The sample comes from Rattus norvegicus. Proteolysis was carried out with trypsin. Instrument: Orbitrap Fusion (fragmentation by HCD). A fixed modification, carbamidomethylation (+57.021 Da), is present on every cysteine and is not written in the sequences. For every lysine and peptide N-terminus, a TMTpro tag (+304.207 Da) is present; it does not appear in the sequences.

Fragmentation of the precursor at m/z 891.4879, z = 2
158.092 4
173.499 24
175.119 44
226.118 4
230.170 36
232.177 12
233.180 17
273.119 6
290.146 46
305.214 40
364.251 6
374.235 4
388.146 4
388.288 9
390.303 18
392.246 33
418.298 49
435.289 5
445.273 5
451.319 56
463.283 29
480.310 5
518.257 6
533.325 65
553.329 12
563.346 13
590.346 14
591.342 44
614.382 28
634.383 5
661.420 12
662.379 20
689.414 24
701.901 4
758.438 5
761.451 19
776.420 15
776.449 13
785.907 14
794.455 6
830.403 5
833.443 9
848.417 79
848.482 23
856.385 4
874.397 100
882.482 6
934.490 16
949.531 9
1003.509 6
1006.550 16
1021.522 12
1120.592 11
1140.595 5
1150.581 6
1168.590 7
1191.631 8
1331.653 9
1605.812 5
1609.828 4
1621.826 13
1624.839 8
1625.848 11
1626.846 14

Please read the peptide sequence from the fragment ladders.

The precursor ion at m/z 891.4879 carries charge 2+, so its neutral mass is 1780.961 Da.

Reading from the C-terminal end, the y series starts at water plus a proton (19.018):
y1 451.319: +432.301 = K(+304.21)
y2 614.382: +163.063 = Y
y3 761.451: +147.069 = F
y4 848.482: +87.031 = S
y5 949.531: +101.049 = T
y6 1006.550: +57.019 = G
y7 1120.592: +114.042 = N
y8 1191.631: +71.039 = A
Spacing between the final y ion and MH+: 590.34 = unidentified residues

The b ions, taken from the N-terminus, build up from a proton (1.007):
b1 392.246: +391.239 = S with the terminal +304.21
b2 463.283: +71.037 = A
b3 591.342: +128.059 = Q
b4 662.379: +71.037 = A
b5 776.420: +114.041 = N
b6 833.443: +57.023 = G
b7 934.490: +101.047 = T
b8 1021.522: +87.032 = S
b9 1168.590: +147.068 = F
b10 1331.653: +163.063 = Y
From the final b ion to the full peptide (MH+, water subtracted): 432.30 = K(+304.21)

The matching peptide is SAQANGTSFYK; 1780.960 Da is its calculated mass.

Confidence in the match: 0.99
Ions assigned: y1 (451.319), b3 (591.342), tag ion (305.214), b1 (392.246), b2 (463.283), y2 (614.382), y4 (848.482), b4 (662.379), y3 (761.451), b7 (934.490), y6 (1006.550), b5 (776.420), a3 (563.346), b8 (1021.522), y7 (1120.592), b10 (1331.653), b6 (833.443), y5 (949.531), y8 (1191.631), b9 (1168.590), b8-H2O (1003.509), b9-H2O (1150.581), a1 (364.251), p-H2O(2+) (882.482), internal NGT (273.119), b2-H2O (445.273), a4 (634.383), a2 (435.289), a9 (1140.595)